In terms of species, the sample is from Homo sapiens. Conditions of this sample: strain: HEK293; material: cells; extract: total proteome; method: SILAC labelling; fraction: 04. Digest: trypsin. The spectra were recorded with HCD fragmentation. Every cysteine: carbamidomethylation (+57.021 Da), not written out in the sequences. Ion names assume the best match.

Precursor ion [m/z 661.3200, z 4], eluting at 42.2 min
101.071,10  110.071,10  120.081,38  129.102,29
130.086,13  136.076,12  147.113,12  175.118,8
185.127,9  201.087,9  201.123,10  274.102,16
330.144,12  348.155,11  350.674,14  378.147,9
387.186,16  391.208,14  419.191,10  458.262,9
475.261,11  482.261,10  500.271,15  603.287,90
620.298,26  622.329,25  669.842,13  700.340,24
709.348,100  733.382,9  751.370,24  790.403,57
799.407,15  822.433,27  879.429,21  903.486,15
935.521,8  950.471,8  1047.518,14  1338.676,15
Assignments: y1 175.118, y4 475.261, y5 622.329, y6 751.370, y7 879.429, y8 950.471, y9 1047.518, y12 1338.676, y12(2+) 669.842, b3 391.208, b5 603.287, b6 700.340, b6(2+) 350.674, b7 799.407, int. VT 201.123, int. PPPAQE 620.298, imm(Q) 101.071, imm(F) 120.081
Proposed peptide: RSFPDPVTDCKPPPPAQEFQTAR isolated at M+1 90%
Modifications: only the fixed ones
Chemical formula: C116H177N33O36S
Intensity explained: 48%
Cleavages seen: 12 of 22
Measured neutral mass: 2641.251 Da (M+1 peak)